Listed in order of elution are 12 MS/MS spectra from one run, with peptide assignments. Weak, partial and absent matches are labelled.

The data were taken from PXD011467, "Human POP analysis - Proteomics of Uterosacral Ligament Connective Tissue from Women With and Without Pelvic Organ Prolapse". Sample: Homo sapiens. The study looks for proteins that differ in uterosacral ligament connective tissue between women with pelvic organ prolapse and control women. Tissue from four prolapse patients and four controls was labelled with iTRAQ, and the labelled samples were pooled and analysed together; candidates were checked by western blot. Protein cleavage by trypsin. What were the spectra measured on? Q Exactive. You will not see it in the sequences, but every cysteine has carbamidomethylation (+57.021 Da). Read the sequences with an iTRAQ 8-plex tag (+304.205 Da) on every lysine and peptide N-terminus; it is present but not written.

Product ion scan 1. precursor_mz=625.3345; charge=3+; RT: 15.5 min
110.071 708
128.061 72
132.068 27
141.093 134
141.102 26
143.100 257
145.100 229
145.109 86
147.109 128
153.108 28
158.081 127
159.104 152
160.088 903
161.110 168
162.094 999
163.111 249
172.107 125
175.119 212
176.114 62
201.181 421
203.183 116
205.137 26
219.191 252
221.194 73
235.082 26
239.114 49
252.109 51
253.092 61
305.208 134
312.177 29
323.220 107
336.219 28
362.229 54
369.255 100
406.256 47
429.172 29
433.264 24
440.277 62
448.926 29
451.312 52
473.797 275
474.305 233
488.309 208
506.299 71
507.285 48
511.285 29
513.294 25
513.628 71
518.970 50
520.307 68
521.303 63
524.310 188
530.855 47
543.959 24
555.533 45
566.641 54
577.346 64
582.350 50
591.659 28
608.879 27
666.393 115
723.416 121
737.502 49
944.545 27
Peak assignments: 429.172 (y4), 737.502 (b1 +K), 369.255 (b1++), 488.309 (b3++ +TH), 608.879 (b5++ +IQ), 666.393 (b6++ +D), 723.416 (b7++ +N), 110.071 (immonium H), 305.208 (intact tag)
Top hit: KTHIQDNHDGT (confidence 30%); alternatively something else (confidence 70%)

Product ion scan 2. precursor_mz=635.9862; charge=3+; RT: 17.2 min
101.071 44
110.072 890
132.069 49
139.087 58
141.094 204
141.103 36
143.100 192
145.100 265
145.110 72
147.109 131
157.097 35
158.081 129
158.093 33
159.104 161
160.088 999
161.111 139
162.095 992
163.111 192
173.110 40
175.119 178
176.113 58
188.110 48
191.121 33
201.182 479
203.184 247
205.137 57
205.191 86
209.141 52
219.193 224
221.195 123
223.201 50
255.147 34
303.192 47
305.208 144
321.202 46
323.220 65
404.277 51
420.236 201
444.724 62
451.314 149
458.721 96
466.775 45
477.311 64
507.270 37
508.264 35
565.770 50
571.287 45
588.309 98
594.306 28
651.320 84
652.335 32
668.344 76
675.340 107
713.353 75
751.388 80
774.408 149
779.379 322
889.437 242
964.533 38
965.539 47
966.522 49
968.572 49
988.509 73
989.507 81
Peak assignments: 175.119 (y1 +R), 588.309 (y5), 675.340 (y6 +S), 774.408 (y7 +V), 889.437 (y8 +D), 988.509 (y9 +V), 420.236 (b1 +D), 507.270 (b2 +S), 594.306 (b3 +S), 651.320 (b4 +G), 779.379 (b5 +Q), 458.721 (b6++ +H), 508.264 (b7++ +V), 565.770 (b8++ +D), 158.093 (y1-NH3), 571.287 (y5-NH3), 751.388 (a5), 101.071 (immonium Q), 110.072 (immonium H), 989.507 (y9 isotope)
Top hit: DSSGQHVDVSPTSQR picked at isotope +2 (confidence 99%)
Chemical formula: C70[13C]7H126N25[15N]O30
Theoretical neutral mass: 1902.9338 Da
Backbone bonds with an ion: 11 of 14
Protein: Aconitate hydratase, mitochondrial (ACO2, Q99798)
Protein's organism: Homo sapiens

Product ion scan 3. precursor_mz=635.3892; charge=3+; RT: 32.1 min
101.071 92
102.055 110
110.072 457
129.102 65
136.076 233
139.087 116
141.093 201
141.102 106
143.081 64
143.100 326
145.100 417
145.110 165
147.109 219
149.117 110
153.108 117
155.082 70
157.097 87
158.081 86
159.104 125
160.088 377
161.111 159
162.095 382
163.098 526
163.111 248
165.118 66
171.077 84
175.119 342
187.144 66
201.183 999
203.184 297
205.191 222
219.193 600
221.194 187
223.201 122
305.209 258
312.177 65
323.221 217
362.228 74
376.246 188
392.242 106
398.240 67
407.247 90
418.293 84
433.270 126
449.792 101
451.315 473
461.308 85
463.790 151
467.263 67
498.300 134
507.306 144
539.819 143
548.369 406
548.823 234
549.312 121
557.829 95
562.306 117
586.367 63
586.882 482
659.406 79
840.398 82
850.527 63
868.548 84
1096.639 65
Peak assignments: 451.315 (y1 +K), 548.369 (y2 +P), 461.308 (b1 +R), 407.247 (b5++), 463.790 (b6++ +I), 507.306 (b7++ +S), 557.829 (b8++ +T), 659.406 (y3-NH3), 398.240 (b5-H2O++), 498.300 (b7-H2O++), 1096.639 (b8-H2O), 548.823 (b8-H2O++), 549.312 (b8-NH3++), 101.071 (immonium Q)
Top hit: RPASPISTIQPK picked at isotope +1 (confidence 98%)
Chemical formula: C71[13C]14H147N23[15N]2O23
Theoretical neutral mass: 1902.1512 Da
Backbone bonds with an ion: 7 of 11
Protein: Complement component C8 gamma chain (C8G, P07360)
Protein's organism: Homo sapiens

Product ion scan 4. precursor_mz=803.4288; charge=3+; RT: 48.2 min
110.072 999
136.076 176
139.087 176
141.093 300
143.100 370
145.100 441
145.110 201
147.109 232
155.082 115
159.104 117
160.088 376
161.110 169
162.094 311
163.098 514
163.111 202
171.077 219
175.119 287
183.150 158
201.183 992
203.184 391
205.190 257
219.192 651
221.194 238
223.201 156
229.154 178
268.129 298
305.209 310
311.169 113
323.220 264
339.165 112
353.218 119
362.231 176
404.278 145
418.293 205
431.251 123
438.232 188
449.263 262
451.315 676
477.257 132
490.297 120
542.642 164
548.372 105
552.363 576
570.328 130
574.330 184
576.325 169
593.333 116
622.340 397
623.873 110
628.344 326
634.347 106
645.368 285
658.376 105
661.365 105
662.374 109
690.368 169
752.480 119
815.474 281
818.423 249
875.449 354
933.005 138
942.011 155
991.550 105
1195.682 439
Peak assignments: 175.119 (y1 +R), 574.330 (y6), 645.368 (y7 +A), 815.474 (y9 +GI), 1195.682 (y13), 662.374 (y15++ +GA), 362.231 (b1 +G), 449.263 (b2 +S), 690.368 (b5 +P(+15.99)GA), 818.423 (b6 +Q), 875.449 (b7 +G), 628.344 (y7-NH3), 431.251 (b2-H2O)
Top hit: GSP(+15.99)GAQGPP(+15.99)GAP(+15.99)GPLGIAGITGAR (confidence 35%); alternatively something else (confidence 65%)

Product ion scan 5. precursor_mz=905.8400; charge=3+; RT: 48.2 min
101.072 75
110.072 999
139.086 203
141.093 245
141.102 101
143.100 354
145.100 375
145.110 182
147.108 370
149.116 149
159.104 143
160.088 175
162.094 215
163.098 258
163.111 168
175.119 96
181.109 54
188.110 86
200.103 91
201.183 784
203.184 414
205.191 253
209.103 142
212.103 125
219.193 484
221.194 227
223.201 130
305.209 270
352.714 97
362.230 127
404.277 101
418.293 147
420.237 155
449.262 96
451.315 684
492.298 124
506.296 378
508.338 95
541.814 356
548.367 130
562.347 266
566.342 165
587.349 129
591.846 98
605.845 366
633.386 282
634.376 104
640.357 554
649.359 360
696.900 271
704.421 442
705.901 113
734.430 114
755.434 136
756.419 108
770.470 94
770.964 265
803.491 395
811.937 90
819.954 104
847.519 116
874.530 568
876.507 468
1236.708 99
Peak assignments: 451.315 (y1 +K), 566.342 (y2 +D), 876.507 (y5 +PNV), 362.230 (b1 +G), 449.262 (b2 +S), 562.347 (b3 +L), 633.386 (b4 +A), 704.421 (b5 +A), 803.491 (b6 +V), 874.530 (b7 +A), 506.296 (b8++ +H), 541.814 (b9++ +A), 605.845 (b10++ +Q), 649.359 (b11++ +S), 705.901 (b12++ +L), 755.434 (b13++ +V), 819.954 (b14++ +E), 640.357 (b11-H2O++), 696.900 (b12-H2O++), 181.109 (int(AH-CO)), 200.103 (int(AQ)), 209.103 (int(AH)), 212.103 (int(PN)), 101.072 (immonium Q), 110.072 (immonium H), 305.209 (intact tag)
Top hit: GSLAAVAHAQSLVEAQPNVDK picked at isotope +2 (confidence 98%)
Chemical formula: C104[13C]14H197N33[15N]2O37
Theoretical neutral mass: 2712.5020 Da
Backbone bonds with an ion: 17 of 20
Protein: 2-oxoglutarate dehydrogenase complex component E1 (OGDH, Q02218)
Protein's organism: Homo sapiens

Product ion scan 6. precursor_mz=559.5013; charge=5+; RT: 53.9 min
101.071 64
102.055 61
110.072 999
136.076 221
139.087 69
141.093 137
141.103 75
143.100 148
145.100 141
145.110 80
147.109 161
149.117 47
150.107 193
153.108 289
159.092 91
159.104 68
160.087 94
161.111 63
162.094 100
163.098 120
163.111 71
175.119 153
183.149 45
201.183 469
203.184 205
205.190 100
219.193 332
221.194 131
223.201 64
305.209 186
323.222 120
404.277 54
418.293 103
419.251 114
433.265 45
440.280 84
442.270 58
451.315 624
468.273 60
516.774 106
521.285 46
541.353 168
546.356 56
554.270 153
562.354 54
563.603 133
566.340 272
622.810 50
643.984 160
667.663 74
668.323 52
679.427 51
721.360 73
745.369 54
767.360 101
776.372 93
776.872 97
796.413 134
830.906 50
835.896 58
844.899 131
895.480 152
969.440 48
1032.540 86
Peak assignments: 451.315 (y1 +K), 566.340 (y2 +D), 679.427 (y3 +L), 419.251 (b1 +N), 796.413 (b4 +FTE), 895.480 (b5 +V), 1032.540 (b6 +H), 516.774 (b6++), 622.810 (b8++ +PD), 776.372 (b11++ +YGS), 844.899 (b12++ +H), 563.603 (b12+++), 643.984 (b14+++ +IQ), 667.663 (b15+++ +A), 767.360 (b11-H2O++), 835.896 (b12-H2O++), 101.071 (immonium Q), 102.055 (immonium E), 110.072 (immonium H), 136.076 (immonium Y), 305.209 (intact tag), 776.872 (b11++ isotope)
Top hit: NFTEVHPDYGSHIQALLDK picked at isotope +1 (confidence 98%)
Chemical formula: C112[13C]14H194N32[15N]2O37
Theoretical neutral mass: 2791.4755 Da
Backbone bonds with an ion: 12 of 18
Protein: Catalase (CAT, P04040)
Protein's organism: Homo sapiens

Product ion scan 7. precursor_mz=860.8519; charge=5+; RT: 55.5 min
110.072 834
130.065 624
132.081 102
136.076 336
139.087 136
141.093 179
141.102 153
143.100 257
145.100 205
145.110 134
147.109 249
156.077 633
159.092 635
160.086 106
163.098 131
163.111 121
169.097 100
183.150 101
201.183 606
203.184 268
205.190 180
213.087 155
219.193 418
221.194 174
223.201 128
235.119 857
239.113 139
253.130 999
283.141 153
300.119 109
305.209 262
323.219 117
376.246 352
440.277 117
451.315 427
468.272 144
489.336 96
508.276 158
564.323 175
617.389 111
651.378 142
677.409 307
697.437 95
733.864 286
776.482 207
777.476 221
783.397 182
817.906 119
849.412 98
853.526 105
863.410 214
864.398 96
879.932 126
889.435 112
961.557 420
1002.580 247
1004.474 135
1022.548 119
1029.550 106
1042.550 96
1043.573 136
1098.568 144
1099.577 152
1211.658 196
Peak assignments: 451.315 (y1 +K), 777.476 (y5), 961.557 (y7 +PS), 697.437 (y8++ +K), 1002.580 (y14++), 376.246 (b1 +A), 651.378 (b3 +FQ), 1042.550 (b6 +YVE), 733.864 (b10++), 783.397 (b11++ +V), 863.410 (b12++ +C), 1004.474 (b15++ +PAN), 283.141 (int(PAN)), 300.119 (int(PDS)), 617.389 (int(KPS)), 110.072 (immonium H), 136.076 (immonium Y), 159.092 (immonium W), 305.209 (intact tag)
Top hit: AFQYVETHGEVCPANWTPDSPTIKPSPAASK picked at isotope +2 (confidence 90%)
Chemical formula: C172[13C]21H297N48[15N]3O57S
Theoretical neutral mass: 4297.2246 Da
Backbone bonds with an ion: 12 of 30
Protein: Thioredoxin-dependent peroxide reductase, mitochondrial (PRDX3, P30048)
Protein's organism: Homo sapiens

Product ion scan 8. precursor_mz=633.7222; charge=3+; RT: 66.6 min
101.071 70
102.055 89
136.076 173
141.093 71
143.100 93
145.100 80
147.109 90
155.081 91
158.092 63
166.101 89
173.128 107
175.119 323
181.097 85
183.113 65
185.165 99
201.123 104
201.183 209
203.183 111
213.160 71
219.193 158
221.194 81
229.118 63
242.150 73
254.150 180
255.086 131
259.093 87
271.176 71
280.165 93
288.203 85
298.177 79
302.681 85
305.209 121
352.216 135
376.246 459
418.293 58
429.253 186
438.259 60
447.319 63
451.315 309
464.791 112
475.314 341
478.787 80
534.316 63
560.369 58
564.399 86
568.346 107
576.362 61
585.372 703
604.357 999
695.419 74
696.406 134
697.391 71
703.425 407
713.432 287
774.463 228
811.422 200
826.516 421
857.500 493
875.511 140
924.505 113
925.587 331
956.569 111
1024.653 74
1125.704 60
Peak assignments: -
Top hit: none found

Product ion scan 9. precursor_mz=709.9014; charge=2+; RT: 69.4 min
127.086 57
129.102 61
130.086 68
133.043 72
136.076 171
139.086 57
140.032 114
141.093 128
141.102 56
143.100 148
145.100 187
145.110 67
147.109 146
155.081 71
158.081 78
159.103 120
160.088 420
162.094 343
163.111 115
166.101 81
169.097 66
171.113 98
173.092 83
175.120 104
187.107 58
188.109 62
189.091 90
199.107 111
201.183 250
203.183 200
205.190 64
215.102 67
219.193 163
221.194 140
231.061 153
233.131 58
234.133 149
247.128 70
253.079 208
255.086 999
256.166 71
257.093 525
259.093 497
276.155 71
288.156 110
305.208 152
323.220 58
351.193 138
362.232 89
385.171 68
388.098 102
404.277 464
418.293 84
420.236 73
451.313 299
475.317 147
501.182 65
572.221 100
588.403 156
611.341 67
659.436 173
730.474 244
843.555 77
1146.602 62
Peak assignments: 288.156 (y3 +PTA), 362.232 (b1 +G), 475.317 (b2 +L), 588.403 (b3 +I), 659.436 (b4 +A), 730.474 (b5 +A), 843.555 (b6 +I), 173.092 (y2-H2O), 133.043 (immonium C(cam))
Top hit: GLIAAICAGPTA (confidence 80%); alternatively something else (confidence 20%)

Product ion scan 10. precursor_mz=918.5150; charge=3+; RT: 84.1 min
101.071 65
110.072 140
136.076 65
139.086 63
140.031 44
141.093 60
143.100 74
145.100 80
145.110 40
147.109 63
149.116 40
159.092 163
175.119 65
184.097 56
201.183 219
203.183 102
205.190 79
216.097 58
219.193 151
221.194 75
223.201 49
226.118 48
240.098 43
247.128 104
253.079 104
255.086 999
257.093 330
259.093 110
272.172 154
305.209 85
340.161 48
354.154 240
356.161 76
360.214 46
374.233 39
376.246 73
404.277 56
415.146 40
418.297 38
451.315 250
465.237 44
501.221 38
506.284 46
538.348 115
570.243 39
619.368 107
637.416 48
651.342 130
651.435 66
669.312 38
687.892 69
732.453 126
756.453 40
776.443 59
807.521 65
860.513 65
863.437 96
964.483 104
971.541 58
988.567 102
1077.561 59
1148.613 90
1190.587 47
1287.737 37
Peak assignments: 451.315 (y1 +K), 538.348 (y2 +S), 651.435 (y3 +I), 807.521 (y5 +GV), 506.284 (b2 +SN), 619.368 (b3 +L), 732.453 (b4 +I), 860.513 (b5 +Q), 988.567 (b6 +Q), 1287.737 (b8 +WL), 971.541 (b6-NH3), 101.071 (immonium Q), 159.092 (immonium W), 305.209 (intact tag)
Top hit: SNLIQQWLSQQSDLGVISK picked at isotope +1 (confidence 75%); alternatively SNLIQQWLSQQ(+0.98)SDLGVISK (confidence 10%); alternatively SNLIQQWLSQ(+0.98)QSDLGVISK (confidence 10%)
The extra dalton could be deamidation or an isotope peak.
Protein: CD109 antigen (CD109, Q6YHK3)
Protein's organism: Homo sapiens

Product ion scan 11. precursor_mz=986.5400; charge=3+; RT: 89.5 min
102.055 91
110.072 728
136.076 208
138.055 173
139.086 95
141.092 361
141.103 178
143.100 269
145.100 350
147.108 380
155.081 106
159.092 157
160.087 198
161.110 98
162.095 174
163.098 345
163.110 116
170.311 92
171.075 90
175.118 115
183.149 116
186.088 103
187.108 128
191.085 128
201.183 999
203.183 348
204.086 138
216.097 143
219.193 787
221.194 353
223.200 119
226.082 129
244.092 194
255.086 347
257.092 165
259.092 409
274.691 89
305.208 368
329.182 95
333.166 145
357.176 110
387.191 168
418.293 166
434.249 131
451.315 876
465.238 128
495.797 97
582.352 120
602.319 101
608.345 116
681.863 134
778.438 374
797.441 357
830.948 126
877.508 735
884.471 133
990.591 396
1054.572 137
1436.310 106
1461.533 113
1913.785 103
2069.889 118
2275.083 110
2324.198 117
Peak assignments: 451.315 (y1 +K), 582.352 (y2 +M), 797.441 (y5 +GAS), 884.471 (y6 +S), 1054.572 (y8 +GL), 465.238 (b1 +C), 778.438 (b4 +SLL), 877.508 (b5 +V), 990.591 (b6 +L), 216.097 (int(SGA)), 102.055 (immonium E), 305.208 (intact tag)
Top hit: CSLLVLENELNAELGLSGASMK picked at isotope +1 (confidence 90%)
Chemical formula: C113[13C]14H218N32[15N]2O41S2
Theoretical neutral mass: 2955.5871 Da
Backbone bonds with an ion: 9 of 21
Protein: Apolipoprotein B-100 (APOB, P04114)
Protein's organism: Homo sapiens

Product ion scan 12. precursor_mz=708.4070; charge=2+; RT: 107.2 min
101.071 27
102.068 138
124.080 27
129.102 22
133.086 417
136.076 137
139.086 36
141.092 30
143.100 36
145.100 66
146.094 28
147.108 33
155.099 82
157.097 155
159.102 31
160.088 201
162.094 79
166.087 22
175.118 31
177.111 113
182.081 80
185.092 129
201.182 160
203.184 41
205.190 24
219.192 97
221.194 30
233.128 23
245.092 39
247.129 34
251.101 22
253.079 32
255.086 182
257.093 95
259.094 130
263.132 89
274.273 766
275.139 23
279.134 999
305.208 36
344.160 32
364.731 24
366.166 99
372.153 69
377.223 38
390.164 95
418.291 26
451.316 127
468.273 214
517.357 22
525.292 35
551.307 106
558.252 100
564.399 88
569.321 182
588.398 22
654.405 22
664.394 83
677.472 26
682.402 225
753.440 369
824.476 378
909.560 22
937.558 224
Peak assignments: 182.081 (y1 +Y), 279.134 (y2 +P), 366.166 (y3 +S), 468.273 (b1 +Y), 569.321 (b2 +T), 682.402 (b3 +I), 753.440 (b4 +A), 824.476 (b5 +A), 937.558 (b6 +L), 551.307 (b2-H2O), 664.394 (b3-H2O), 654.405 (a3), 909.560 (a6), 157.097 (int(SP-CO)), 185.092 (int(SP)), 136.076 (immonium Y), 305.208 (intact tag)
Top hit: YTIAALLSPY (confidence 99%)
Chemical formula: C61[13C]7H106N13[15N]O18
Theoretical neutral mass: 1414.8015 Da
Mass error: -1.4 ppm
Backbone bonds with an ion: 9 of 9